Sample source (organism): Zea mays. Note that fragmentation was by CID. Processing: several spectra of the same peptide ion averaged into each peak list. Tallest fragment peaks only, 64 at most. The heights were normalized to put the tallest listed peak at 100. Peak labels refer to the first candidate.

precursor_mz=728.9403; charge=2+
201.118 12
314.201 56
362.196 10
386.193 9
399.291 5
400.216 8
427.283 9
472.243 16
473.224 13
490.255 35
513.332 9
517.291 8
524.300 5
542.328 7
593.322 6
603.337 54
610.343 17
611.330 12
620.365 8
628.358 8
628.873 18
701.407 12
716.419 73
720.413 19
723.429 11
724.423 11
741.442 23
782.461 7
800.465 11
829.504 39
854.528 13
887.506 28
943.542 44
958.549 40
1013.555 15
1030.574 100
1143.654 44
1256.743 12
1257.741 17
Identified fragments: 362.20 y3 +QSK, 490.26 y4 +Q, 603.34 y5 +I, 716.42 y6 +L, 829.50 y7 +L, 943.54 y8 +N, 1030.57 y9 +S, 1143.65 y10 +L, 1256.74 y11 +L, 628.87 y11^2, 201.12 b2 +SI, 314.20 b3 +L, 427.28 b4 +L, 628.36 b6 +SN, 741.44 b7 +L, 854.53 b8 +L, 472.24 y4-18, 473.22 y4-17, 1013.56 y9-17, 620.37 y11-17^2, 610.34 b6-18, 611.33 b6-17, 723.43 b7-18, 724.42 b7-17, 399.29 a4, 720.41 p-17^2, 1257.74 y11 13C
Ranking:
1. SILLSNLLIQQSK 99%
Elemental formula: C65H117N17O20 | Calculated monoisotopic mass: 1455.8661 Da | Intensity explained: 82% | Order taken from the database: S1-I2, Q11-K13